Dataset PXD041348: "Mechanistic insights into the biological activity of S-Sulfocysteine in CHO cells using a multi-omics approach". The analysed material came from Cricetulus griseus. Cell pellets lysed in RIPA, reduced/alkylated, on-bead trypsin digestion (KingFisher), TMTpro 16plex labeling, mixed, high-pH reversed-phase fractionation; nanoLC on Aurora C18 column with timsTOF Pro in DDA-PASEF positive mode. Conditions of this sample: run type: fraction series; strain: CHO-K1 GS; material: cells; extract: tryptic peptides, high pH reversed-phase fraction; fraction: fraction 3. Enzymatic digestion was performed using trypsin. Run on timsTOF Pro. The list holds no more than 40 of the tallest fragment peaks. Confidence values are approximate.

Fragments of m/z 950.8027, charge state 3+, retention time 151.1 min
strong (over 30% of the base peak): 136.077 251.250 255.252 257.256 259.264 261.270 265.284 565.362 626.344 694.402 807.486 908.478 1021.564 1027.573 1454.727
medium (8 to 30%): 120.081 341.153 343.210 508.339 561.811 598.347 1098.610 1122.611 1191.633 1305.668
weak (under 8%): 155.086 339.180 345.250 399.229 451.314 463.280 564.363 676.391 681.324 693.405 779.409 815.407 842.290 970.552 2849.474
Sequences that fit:
* [+304.2071]-SAYPGQITSNMFC[+47.9847]AGYLEGGK[+304.2071] | strong
PTMs: a TMTpro tag on the N-terminus, trioxidation on C13 and a TMTpro tag on K21; Formula: C112[13C]14H194N26[15N]4O40S2; Precursor error: +0.1 ppm; Explained intensity: 52%; Source protein: Serine protease 1 (PRSS1, P00760); Organism: Bos taurus; Neutral mass: 2849.386 Da; Residues whose order the peaks leave open: S1-A2, P4-Q6, S9-M11, F12-C13
Explained peaks: 120.081 = Imm-F, 136.077 = Imm-Y, 451.314 = y1, 463.280 = b2, 508.339 = y2, 565.362 = y3, 598.347 = a3, 626.344 = b3, 676.391 = y4-H2O, 694.402 = y4, 807.486 = y5, 908.478 = b6, 970.552 = y6, 1021.564 = b7, 1027.573 = y7, 1098.610 = y8, 1122.611 = b8, 1191.633 = b9-H2O, 1305.668 = b10-H2O, 1454.727 = b11